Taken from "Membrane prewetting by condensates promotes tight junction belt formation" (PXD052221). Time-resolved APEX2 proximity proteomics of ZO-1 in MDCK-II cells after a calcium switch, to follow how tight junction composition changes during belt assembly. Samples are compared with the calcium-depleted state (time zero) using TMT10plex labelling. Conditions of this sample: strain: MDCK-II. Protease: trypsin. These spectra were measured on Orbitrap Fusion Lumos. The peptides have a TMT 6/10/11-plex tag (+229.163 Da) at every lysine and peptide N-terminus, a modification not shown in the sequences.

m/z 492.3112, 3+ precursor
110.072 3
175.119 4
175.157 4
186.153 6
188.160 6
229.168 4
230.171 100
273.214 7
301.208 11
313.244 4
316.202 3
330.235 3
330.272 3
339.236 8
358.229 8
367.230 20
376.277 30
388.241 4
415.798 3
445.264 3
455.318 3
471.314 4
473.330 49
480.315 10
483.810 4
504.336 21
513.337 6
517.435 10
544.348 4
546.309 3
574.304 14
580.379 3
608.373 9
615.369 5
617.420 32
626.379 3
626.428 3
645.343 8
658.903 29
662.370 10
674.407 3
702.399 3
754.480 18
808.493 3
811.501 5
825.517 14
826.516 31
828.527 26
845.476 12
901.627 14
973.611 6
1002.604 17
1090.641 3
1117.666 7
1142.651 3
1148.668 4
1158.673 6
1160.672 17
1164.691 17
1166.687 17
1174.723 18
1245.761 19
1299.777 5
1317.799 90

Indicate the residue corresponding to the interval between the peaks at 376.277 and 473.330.
With a residue mass of 97.053, proline (P) matches the gap of 97.053.

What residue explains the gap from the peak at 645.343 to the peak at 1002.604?
The spacing comes out at 357.261. That corresponds to lysine (K) with a TMT 6/10/11-plex tag, residue mass 357.258.

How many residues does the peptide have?
8 residues in total.

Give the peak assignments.
  230.171 tag ion
  273.214 a1
  301.208 b1
  376.277 y1
  388.241 b2
  415.798 y3^2
  445.264 b3
  455.318 y2-H2O
  473.330 y2
  544.348 y6^2
  546.309 a4
  574.304 b4
  615.369 internal GEAK
  645.343 b5
  901.627 y4
  1002.604 b6
  1174.723 y7

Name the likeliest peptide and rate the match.
1. ASGEAKPK (confident)

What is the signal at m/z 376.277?
Identity of m/z 376.277: y1 - the last residue (K), charge 1+.

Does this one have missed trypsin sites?
None were missed.

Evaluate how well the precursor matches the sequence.
Against the calculated m/z of 492.3114, the error is -0.4 ppm.